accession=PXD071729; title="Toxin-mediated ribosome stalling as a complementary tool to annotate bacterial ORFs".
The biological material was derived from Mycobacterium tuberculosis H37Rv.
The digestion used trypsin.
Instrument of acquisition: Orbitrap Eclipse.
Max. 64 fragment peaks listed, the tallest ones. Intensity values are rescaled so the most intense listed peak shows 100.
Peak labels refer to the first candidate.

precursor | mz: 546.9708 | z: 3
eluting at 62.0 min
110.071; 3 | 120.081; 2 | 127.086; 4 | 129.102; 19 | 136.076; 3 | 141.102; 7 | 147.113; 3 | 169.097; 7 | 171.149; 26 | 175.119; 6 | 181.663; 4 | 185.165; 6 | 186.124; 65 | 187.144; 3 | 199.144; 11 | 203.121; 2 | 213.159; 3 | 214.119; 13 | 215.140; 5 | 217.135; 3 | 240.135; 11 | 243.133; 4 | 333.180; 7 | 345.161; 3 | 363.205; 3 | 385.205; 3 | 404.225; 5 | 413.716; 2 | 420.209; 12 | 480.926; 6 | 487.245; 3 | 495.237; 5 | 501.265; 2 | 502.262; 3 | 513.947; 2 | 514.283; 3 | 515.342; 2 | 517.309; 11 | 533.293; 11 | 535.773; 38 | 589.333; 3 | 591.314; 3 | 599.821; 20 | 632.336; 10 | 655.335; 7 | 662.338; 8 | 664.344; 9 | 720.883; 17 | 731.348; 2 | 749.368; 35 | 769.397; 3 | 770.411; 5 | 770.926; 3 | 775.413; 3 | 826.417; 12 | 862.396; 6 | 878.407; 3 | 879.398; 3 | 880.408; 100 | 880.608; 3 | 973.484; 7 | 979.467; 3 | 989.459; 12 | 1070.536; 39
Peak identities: 1070.536 [y10], 535.773 [y10^2], 171.149 [a2], 599.821 [y11^2], 720.883 [y13^2], 826.417 [y8], 199.144 [b2], 517.309 [y5], 632.336 [y6], 664.344 [y12^2], 655.335 [y12-H2O^2], 973.484 [y9], 175.119 [y1], 480.926 [y13^3], 404.225 [y4], 770.411 [y14^2], 487.245 [y9^2], 769.397 [y7], 385.205 [y7^2], 110.071 [immonium H], 514.283 [y14^3 13C], 502.262 [internal EKPF], 513.947 [y14^3], 120.081 [immonium F], 413.716 [y8^2]
Suggested sequence: VVIEKPFGHDLASAR
Probability correct: 99%
Other candidates: none
Mods: none
Share of listed intensity explained: 39%
Bonds covered: 12 of 14
Source protein: Glucose-6-phosphate 1-dehydrogenase 2 (zwf2, P9WN73)
Protein positions: 172-186
Species: Mycobacterium tuberculosis
Stretches of unproven order: A12-A14
Further peaks fit a co-eluting peptide: NVMSELSGEK (2+, m/z 547.26): 147.113 [y1], 214.119 [b2], 333.180 [y3], 345.161 [b3], 420.209 [y4], 533.293 [y5], 662.338 [y6], 749.368 [y7], 880.408 [y8]